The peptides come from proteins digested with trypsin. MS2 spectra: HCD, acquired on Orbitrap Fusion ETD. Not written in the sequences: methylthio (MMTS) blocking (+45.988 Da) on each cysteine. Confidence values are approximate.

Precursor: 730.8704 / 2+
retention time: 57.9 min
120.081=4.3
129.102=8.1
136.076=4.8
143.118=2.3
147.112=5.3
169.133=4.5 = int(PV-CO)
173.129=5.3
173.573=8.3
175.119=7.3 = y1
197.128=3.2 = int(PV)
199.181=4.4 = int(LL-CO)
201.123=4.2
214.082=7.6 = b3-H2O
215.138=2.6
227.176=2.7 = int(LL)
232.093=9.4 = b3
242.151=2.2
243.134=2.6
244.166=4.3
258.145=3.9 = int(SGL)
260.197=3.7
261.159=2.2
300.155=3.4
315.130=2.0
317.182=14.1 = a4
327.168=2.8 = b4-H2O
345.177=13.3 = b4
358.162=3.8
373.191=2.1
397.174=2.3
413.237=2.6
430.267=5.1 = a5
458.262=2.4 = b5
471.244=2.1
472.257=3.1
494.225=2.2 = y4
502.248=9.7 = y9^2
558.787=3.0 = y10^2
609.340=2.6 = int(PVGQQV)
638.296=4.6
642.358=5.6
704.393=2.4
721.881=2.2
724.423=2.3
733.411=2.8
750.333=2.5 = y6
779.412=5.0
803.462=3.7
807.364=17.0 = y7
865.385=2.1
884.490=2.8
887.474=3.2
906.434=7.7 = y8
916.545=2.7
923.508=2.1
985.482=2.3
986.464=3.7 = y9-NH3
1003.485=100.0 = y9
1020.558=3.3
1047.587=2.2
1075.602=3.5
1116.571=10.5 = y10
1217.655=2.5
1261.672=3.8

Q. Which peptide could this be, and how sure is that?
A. SSGLLPVGQQVCAR
Est. probability: 99%